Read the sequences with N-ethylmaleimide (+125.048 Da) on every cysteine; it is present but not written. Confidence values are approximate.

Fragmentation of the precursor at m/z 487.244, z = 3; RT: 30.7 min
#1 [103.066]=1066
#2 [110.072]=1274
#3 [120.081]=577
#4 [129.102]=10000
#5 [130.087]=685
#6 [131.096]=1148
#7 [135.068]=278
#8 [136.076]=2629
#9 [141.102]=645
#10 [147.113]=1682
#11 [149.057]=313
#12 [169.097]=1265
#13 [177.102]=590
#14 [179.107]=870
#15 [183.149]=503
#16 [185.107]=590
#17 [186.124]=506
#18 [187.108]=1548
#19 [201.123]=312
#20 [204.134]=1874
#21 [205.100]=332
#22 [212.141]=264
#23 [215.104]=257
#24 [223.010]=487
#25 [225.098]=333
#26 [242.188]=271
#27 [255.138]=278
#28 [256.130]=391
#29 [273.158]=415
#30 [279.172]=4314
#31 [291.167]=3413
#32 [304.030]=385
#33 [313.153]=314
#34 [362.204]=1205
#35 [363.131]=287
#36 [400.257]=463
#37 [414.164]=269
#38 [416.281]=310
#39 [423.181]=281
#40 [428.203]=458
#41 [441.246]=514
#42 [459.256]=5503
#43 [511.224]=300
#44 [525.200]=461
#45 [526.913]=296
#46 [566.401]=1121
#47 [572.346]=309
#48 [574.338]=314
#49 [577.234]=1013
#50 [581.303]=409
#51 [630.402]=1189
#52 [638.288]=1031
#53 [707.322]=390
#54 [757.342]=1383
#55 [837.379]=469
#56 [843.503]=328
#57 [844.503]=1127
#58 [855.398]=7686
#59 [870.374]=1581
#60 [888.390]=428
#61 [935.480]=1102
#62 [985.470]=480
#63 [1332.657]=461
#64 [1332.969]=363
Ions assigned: {"y1": 147.113, "y2": 204.134, "y3": 291.167, "y4": 362.204, "y5": 459.256, "y6": 572.346, "b6": 638.288, "b8": 888.390, "y1-18": 129.102, "y1-17": 130.087, "y2-18": 186.124, "y2-17": 187.108, "y3-18": 273.158, "y5-18": 441.246, "b8-18": 870.374, "a2": 201.123, "PAS internal": 256.130, "PASG internal": 313.153, "H immonium": 110.072, "Y immonium": 136.076}
Best candidate: LDSHGQYSLPASGK
Estimated confidence: 99%
Alternatives: none
Modified residues: none
Molecular formula: C63H98N18O22
Calculated mass: 1458.7103 Da
Share of listed intensity explained: 50%
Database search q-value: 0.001
Protein match: Inhibitor of g-type lysozyme (pliG, P76002)
Residues: 93-106
Precursor neutral mass: 1458.710 Da
Peptide ends: one end was not made by the enzyme

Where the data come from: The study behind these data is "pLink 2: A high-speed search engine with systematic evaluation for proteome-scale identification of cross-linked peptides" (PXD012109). Organism: Escherichia coli. Experimental condition: material: periplasmic proteins; medium: M9 medium; mixed: unlabeled and 15N-labeled cells; fraction: 7. Digestion was done with trypsin. Precursors were fragmented using HCD; instrument: Q Exactive.